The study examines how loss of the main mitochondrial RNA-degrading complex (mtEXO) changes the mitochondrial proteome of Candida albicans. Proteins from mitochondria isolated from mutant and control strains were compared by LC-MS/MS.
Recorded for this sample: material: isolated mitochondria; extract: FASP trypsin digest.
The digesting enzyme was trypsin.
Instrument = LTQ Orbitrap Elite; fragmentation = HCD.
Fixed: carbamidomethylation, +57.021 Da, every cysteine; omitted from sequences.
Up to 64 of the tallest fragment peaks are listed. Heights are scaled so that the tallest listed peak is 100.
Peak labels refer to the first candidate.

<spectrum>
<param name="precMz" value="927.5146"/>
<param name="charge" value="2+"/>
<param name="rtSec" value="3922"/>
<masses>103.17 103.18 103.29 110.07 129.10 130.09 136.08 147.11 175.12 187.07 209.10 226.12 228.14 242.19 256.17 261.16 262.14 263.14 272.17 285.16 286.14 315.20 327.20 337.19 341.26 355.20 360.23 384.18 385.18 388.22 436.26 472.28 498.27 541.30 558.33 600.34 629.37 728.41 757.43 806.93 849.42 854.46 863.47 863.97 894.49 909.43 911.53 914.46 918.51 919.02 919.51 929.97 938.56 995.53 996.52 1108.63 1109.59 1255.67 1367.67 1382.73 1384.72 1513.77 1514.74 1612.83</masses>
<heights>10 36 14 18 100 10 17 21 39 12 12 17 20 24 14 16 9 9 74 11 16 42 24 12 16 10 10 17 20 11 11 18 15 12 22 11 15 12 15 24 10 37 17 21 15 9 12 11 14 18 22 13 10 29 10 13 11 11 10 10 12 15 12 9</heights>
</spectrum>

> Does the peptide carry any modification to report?
None.

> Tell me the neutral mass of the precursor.
1853.015 Da; that is (m/z − 1.00728) times 2.

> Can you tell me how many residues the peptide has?
It contains 15 residues.

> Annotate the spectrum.
147.11 is y1 +K | 262.14 is y2 +D | 472.28 is y4 +PL | 757.43 is y6 +RE | 894.49 is y7 +H | 995.53 is y8 +T | 498.27 is y8^2 | 1108.63 is y9 +I | 1255.67 is y10 +F | 1384.72 is y11 +E | 1513.77 is y12 +E | 1612.83 is y13 +V | 806.93 is y13^2 | 242.19 is b2 +LK | 341.26 is b3 +V | 854.46 is b14^2 | 129.10 is y1-H2O | 130.09 is y1-NH3 | 728.41 is b6-H2O | 918.51 is precursor-H2O^2 | 110.07 is Imm-H | 919.02 is precursor-H2O^2 iso1

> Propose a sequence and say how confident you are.
LKVEEFITHREPLDK
Estimated confidence: secure
Also possible: none found

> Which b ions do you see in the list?
b2, b3 and b14.